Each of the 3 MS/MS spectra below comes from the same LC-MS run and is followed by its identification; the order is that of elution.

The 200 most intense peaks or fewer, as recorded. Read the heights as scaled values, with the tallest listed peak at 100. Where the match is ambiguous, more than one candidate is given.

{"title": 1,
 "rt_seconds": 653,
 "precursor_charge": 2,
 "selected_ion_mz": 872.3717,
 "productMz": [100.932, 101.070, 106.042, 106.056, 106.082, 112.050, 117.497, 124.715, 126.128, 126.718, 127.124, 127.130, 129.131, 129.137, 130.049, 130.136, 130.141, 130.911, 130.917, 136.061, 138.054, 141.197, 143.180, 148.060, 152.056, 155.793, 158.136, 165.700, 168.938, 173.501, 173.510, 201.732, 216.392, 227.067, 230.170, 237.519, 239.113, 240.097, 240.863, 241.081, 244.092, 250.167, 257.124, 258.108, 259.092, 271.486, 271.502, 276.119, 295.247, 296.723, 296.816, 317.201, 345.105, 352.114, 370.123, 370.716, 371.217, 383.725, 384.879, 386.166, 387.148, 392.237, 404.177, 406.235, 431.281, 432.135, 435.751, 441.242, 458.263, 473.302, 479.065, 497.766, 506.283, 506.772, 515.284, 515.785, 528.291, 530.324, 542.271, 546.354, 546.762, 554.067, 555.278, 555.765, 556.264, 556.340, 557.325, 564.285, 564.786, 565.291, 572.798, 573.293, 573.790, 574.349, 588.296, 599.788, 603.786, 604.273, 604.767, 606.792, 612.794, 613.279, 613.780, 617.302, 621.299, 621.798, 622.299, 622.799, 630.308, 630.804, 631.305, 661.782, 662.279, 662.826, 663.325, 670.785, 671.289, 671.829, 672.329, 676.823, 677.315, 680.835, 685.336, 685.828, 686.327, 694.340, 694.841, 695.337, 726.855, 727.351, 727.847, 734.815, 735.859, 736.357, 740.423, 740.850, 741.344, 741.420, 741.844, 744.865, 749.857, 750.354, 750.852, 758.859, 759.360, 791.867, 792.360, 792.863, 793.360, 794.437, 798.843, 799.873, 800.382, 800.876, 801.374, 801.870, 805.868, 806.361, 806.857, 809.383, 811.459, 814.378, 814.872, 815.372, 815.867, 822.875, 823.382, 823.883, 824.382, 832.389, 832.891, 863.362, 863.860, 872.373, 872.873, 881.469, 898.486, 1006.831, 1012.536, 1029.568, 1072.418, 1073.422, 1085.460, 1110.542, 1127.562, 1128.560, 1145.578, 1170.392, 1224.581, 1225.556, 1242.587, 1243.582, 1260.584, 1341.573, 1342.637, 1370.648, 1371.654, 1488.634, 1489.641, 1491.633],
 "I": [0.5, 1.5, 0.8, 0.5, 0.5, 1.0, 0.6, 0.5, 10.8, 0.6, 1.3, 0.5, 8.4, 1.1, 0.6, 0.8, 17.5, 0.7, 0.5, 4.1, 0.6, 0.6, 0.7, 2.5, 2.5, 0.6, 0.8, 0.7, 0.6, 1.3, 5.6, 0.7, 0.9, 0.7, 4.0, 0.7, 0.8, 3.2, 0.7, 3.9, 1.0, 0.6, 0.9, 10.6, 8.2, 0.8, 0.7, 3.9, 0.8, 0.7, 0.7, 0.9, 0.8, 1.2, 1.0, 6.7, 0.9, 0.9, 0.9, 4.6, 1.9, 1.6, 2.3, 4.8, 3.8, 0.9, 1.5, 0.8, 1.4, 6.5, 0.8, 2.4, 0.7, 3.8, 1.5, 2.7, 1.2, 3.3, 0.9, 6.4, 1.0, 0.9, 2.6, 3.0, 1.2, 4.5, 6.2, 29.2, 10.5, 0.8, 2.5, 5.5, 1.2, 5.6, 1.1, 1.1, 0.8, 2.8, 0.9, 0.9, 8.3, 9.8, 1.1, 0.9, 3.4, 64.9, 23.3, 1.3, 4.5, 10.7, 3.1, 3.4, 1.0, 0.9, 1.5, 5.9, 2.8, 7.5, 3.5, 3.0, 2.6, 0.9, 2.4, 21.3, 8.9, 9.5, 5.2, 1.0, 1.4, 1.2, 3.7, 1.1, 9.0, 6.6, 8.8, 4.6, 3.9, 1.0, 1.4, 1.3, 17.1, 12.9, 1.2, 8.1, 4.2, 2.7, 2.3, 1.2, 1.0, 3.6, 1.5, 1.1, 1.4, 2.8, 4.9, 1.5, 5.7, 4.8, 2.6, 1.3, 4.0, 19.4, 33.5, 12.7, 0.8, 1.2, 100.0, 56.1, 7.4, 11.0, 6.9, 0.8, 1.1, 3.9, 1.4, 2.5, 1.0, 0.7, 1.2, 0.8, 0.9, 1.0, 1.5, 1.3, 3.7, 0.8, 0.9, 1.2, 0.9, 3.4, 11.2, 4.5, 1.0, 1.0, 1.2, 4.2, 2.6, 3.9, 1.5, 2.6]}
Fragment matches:
148.060	y(1)
276.119	y(2)
404.177	y(3)
1170.392	y(10)
317.201	b(1)
473.302	b(2)
574.349	b(3)
555.765	b(8)²⁺
613.279	b(9)²⁺
670.785	b(10)²⁺
734.815	b(11)²⁺
798.843	b(12)²⁺
130.049	y(1)-H2O
258.108	y(2)-H2O
259.092	y(2)-NH3
386.166	y(3)-H2O
387.148	y(3)-NH3
1072.418	y(10)-H3PO4
556.340	b(3)-H2O
557.325	b(3)-NH3
740.423	b(5)-H3PO4
811.459	b(6)-H3PO4
406.235	b(6)-H3PO4²⁺
898.486	b(7)-H3PO4
1012.536	b(8)-H3PO4
506.772	b(8)-H3PO4²⁺
1127.562	b(9)-H3PO4
564.285	b(9)-H3PO4²⁺
604.273	b(9)-H2O²⁺
1242.587	b(10)-H3PO4
621.798	b(10)-H3PO4²⁺
661.782	b(10)-H2O²⁺
1370.648	b(11)-H3PO4
685.828	b(11)-H3PO4²⁺
749.857	b(12)-H3PO4²⁺
546.354	a(3)
823.382	prec-H3PO4²⁺
863.362	prec-H2O²⁺
863.860	prec-NH3²⁺
872.373	prec²⁺
244.092	internal DQ
257.124	internal QQ
345.105	internal NDD
432.135	internal SNDD
101.070	Q immonium
230.170	tag ion
126.128	tag reporter
127.124	tag reporter
127.130	tag reporter
129.131	tag reporter
129.137	tag reporter
130.136	tag reporter
130.141	tag reporter
556.264	b(8)²⁺+i
564.786	b(9)-H3PO4²⁺+i
565.291	b(9)-H3PO4²⁺+2i
613.780	b(9)²⁺+i
622.299	b(10)-H3PO4²⁺+i
622.799	b(10)-H3PO4²⁺+2i
662.279	b(10)-H2O²⁺+i
671.289	b(10)²⁺+i
686.327	b(11)-H3PO4²⁺+i
741.420	b(5)-H3PO4+i
750.354	b(12)-H3PO4²⁺+i
750.852	b(12)-H3PO4²⁺+2i
823.883	prec-H3PO4²⁺+i
824.382	prec-H3PO4²⁺+2i
872.873	prec²⁺+i
1073.422	y(10)-H3PO4+i
1128.560	b(9)-H3PO4+i
1243.582	b(10)-H3PO4+i
1371.654	b(11)-H3PO4+i
Likeliest peptide: [TMT6plex]-SRTPS[Phospho]ASNDDQQE
Probability correct: 0.98
Protein match: Small glutamine-rich tetratricopeptide repeat-containing protein alpha (SGTA, O43765) | Taxon: Homo sapiens

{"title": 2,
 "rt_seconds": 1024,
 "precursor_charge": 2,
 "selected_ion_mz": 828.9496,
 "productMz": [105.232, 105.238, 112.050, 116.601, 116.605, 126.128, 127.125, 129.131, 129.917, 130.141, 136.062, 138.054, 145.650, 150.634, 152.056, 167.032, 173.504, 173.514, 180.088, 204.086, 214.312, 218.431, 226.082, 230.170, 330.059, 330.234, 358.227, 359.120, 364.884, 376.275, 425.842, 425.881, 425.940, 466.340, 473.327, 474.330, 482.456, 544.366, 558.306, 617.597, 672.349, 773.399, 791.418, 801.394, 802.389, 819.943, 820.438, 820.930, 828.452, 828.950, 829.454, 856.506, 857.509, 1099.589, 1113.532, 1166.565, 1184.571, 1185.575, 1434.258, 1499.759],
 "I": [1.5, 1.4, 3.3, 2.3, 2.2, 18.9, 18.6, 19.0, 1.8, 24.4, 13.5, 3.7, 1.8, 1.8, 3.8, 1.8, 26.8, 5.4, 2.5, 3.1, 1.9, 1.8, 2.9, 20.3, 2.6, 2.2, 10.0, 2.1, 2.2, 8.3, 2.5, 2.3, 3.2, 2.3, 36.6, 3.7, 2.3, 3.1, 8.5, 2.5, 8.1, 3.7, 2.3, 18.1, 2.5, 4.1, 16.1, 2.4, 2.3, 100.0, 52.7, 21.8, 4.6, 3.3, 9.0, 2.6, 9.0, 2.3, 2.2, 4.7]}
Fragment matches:
376.275	y(1)
473.327	y(2)
544.366	y(3)
856.506	y(6)
1099.589	y(8)
358.227	b(1)
558.306	b(3)
672.349	b(4)
801.394	b(5)
1113.532	b(8)
1184.571	b(9)
1166.565	b(9)-H2O
330.234	a(1)
773.399	a(5)
819.943	prec-H2O²⁺
820.438	prec-NH3²⁺
828.950	prec²⁺
230.170	tag ion
126.128	tag reporter
127.125	tag reporter
129.131	tag reporter
130.141	tag reporter
474.330	y(2)+i
829.454	prec²⁺+i
857.509	y(6)+i
1185.575	b(9)+i
Likeliest peptide: [TMT6plex]-QAENEPQSAPK[TMT6plex]
Probability correct: 0.99
Protein match: Secretogranin-2 (SCG2, P13521) | Taxon: Homo sapiens

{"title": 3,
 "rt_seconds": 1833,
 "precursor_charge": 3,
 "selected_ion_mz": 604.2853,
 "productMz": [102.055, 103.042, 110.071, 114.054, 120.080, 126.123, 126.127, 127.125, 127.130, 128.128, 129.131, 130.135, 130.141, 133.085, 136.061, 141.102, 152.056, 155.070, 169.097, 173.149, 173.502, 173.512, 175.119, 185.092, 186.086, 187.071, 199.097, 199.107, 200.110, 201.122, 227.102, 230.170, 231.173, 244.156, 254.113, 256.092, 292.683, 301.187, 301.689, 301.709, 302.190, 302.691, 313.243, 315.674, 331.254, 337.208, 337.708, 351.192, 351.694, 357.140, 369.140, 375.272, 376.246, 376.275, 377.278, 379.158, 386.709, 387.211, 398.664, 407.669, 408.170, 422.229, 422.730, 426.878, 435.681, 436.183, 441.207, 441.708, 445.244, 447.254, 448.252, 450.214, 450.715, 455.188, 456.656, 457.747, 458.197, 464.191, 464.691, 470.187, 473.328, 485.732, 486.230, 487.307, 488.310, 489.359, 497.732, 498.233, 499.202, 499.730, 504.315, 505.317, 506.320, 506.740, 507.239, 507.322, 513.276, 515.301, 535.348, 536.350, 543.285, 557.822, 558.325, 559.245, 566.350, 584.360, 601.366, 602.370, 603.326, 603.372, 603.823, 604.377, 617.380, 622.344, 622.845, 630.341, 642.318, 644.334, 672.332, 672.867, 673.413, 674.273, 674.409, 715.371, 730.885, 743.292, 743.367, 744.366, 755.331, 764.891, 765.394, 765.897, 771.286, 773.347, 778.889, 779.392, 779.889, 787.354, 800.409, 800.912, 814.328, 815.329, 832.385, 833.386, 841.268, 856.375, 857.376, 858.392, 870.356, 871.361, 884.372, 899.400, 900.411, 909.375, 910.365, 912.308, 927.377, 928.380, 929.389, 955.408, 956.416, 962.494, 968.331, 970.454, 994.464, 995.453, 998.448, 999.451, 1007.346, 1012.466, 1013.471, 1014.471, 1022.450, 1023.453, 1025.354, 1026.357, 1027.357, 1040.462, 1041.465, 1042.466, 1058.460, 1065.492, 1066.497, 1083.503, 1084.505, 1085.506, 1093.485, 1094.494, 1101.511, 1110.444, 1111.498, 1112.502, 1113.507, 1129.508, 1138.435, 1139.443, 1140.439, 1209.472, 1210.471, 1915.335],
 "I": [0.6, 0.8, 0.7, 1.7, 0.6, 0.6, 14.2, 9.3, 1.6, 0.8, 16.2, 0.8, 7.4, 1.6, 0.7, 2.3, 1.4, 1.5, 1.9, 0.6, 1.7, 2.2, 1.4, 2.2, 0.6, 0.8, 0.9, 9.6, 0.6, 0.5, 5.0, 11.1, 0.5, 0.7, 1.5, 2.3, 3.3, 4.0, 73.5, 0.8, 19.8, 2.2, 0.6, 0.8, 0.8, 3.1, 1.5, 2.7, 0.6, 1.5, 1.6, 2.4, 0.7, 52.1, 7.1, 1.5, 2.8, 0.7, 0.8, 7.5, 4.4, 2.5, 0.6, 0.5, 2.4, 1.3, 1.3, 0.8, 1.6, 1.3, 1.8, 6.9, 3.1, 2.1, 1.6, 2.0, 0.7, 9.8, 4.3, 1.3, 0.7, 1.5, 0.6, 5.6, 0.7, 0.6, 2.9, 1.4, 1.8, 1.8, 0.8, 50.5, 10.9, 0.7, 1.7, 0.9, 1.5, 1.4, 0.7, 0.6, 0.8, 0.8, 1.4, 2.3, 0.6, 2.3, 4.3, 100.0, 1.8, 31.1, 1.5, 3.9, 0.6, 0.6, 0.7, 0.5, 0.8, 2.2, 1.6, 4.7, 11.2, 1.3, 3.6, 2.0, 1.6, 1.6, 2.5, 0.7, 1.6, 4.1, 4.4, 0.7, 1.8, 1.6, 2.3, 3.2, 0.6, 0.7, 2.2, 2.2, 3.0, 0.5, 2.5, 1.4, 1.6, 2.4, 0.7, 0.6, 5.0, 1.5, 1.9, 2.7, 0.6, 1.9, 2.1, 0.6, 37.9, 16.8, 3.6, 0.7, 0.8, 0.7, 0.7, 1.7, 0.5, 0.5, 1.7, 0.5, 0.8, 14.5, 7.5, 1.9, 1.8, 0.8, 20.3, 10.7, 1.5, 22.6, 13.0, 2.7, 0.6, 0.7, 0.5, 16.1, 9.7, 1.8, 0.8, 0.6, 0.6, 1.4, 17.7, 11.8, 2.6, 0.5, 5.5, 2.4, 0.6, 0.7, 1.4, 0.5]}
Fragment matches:
376.275	y(1)
505.317	y(2)
602.370	y(3)
301.689	y(3)²⁺
673.413	y(4)
337.208	y(4)²⁺
557.822	y(8)²⁺
622.344	y(9)²⁺
672.867	y(10)²⁺
114.054	b(1)
185.092	b(2)
968.331	b(8)
1025.354	b(9)
1138.435	b(10)
1209.472	b(11)
487.307	y(2)-H2O
244.156	y(2)-H2O²⁺
584.360	y(3)-H2O
292.683	y(3)-H2O²⁺
764.891	y(12)-H3PO4²⁺
800.409	y(13)-H3PO4²⁺
254.113	b(3)-H3PO4
369.140	b(4)-H3PO4
470.187	b(5)-H3PO4
755.331	b(7)-H3PO4
870.356	b(8)-H3PO4
435.681	b(8)-H3PO4²⁺
927.377	b(9)-H3PO4
1007.346	b(9)-H2O
464.191	b(9)-H3PO4²⁺
1040.462	b(10)-H3PO4
1111.498	b(11)-H3PO4
1110.444	a(10)
141.102	internal AP-CO
169.097	internal AP
199.107	internal PE-CO
227.102	internal PE
458.197	internal ERDG
102.055	E immonium
230.170	tag ion
126.123	tag reporter
126.127	tag reporter
127.125	tag reporter
127.130	tag reporter
128.128	tag reporter
129.131	tag reporter
130.135	tag reporter
130.141	tag reporter
200.110	internal PE-CO+i
231.173	tag ion+i
302.190	y(3)²⁺+i
302.691	y(3)²⁺+2i
337.708	y(4)²⁺+i
377.278	y(1)+i
436.183	b(8)-H3PO4²⁺+i
464.691	b(9)-H3PO4²⁺+i
488.310	y(2)-H2O+i
506.320	y(2)+i
507.322	y(2)+2i
603.372	y(3)+i
604.377	y(3)+2i
622.845	y(9)²⁺+i
765.394	y(12)-H3PO4²⁺+i
765.897	y(12)-H3PO4²⁺+2i
800.912	y(13)-H3PO4²⁺+i
871.361	b(8)-H3PO4+i
928.380	b(9)-H3PO4+i
929.389	b(9)-H3PO4+2i
1026.357	b(9)+i
1027.357	b(9)+2i
1041.465	b(10)-H3PO4+i
1042.466	b(10)-H3PO4+2i
1112.502	b(11)-H3PO4+i
1113.507	b(11)-H3PO4+2i
1139.443	b(10)+i
1140.439	b(10)+2i
Likeliest peptide: [Acetyl]-AAS[Phospho]DTERDGLAPEK[TMT6plex]
Probability correct: 0.99
Protein match: Arginine/serine-rich coiled-coil protein 2 (RSRC2, Q7L4I2) | Taxon: Homo sapiens

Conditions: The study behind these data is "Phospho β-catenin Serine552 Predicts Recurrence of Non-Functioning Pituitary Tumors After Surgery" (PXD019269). The sample originates from Homo sapiens. SDS lysis of frozen tumour tissue, pooling per subgroup, trypsin digestion, TMT 4-plex labelling, basic pH RP fractionation into 12 fractions, TiO2 phosphopeptide enrichment; nanoLC-MS/MS on Orbitrap Fusion/Velos, HCD, data-dependent. Recorded for this sample: material: pituitary tumour tissue; clinical group: non-functioning pituitary tumour; extract: TiO2 phosphopeptide enrichment; tmt channels: non-invasive/non-recurrent (126), invasive (127, 129), recurrent (130); fraction: bRPLC fraction 10. The protein sample was treated with trypsin for digestion. Ion dissociation was performed by HCD.